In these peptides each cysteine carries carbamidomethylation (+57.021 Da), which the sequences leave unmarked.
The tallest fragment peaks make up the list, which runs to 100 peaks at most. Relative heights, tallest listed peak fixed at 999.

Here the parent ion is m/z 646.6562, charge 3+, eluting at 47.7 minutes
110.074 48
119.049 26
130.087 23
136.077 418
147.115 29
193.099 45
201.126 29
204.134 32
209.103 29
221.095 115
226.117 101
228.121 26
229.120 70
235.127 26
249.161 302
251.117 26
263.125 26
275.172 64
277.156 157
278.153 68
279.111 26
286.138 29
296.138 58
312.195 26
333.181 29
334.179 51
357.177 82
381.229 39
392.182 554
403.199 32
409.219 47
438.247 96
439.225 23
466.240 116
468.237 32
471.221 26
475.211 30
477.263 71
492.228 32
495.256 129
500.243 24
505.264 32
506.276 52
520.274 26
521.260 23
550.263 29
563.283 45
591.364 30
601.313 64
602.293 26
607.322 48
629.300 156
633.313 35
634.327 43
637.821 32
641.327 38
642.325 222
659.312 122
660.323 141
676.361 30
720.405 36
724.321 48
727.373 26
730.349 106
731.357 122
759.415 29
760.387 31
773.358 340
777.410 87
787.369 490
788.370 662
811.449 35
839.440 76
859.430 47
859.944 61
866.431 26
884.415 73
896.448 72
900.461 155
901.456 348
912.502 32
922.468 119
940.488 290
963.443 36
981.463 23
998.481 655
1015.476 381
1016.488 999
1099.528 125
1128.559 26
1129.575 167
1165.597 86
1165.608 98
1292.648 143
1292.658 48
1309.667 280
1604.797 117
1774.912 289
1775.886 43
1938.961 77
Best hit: YGLSAHPITPQMFGYAGK (0.99)
Molecular formula: C90H132N22O24S
Precursor mass error: -2.0 ppm
Explained intensity: 37%
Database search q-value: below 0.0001
Order taken from the database: S4-H6, P7-I8, P10-Q11, G14-Y15
Fragment ions: imm H (110.074), y1-NH3 (130.087), imm Y (136.077), y1 (147.115), a2 (193.099), y2 (204.134), b2 (221.095), y3 (275.172), int SAH (296.138), b3 (334.179), b4-H2O (403.199), int LSAH (409.219), y5 (495.256), y10^2 (550.263), a6 (601.313), b6 (629.300), y6 (642.325), y7 (773.358), a8 (811.449), b8 (839.440), y16^2 (859.430), b9-H2O (922.468), b9 (940.488), y9-NH3 (981.463), y9 (998.481), y10 (1099.528), b11 (1165.597), y12-NH3 (1292.648), y12 (1309.667), y15 (1604.797), y17 (1774.912)

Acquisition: Digested with trypsin.